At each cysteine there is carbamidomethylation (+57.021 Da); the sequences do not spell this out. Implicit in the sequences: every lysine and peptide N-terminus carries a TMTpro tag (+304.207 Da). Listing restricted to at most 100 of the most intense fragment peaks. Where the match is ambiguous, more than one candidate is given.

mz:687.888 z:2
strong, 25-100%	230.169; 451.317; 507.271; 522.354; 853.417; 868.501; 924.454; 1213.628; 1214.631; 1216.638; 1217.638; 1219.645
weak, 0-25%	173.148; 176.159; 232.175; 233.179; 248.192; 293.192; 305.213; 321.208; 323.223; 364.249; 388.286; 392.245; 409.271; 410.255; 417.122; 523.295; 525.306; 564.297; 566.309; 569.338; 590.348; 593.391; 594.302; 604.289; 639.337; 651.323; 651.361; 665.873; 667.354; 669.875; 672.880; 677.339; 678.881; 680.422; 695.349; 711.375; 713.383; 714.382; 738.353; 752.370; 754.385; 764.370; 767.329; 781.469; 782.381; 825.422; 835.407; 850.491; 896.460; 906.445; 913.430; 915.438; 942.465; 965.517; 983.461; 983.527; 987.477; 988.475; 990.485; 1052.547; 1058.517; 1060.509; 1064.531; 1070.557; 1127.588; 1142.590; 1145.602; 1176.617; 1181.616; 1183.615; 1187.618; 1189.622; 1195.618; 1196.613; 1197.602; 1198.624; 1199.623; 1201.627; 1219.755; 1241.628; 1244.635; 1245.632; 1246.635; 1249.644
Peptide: SDSTSAAK
Estimated confidence: high, 99%
Formula: C45[13C]14H101N11[15N]4O21
Matched intensity: 43%
Backbone bonds with an ion: 7 of 7
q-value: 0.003
Precursor neutral mass: 1373.761 Da
Fragment assignments: y1 at 451.317, y2 at 522.354, y3 at 593.391, y4 at 680.422, y5 at 781.469, y6 at 868.501, y7 at 983.527, b1 at 392.245, b2 at 507.271, b3 at 594.302, b4 at 695.349, b5 at 782.381, b6 at 853.417, b7 at 924.454, y6-H2O at 850.491, y7-H2O at 965.517, b4-H2O at 677.339, b5-H2O at 764.370, b6-H2O at 835.407, b7-H2O at 906.445, a1 at 364.249, a3 at 566.309, a4 at 667.354, a5 at 754.385, a6 at 825.422, a7 at 896.460, prec-H2O^2+ at 678.881, whole tag at 305.213

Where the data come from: Recorded for this sample: fraction: 6. enzyme=trypsin. Fragmentation was done with HCD.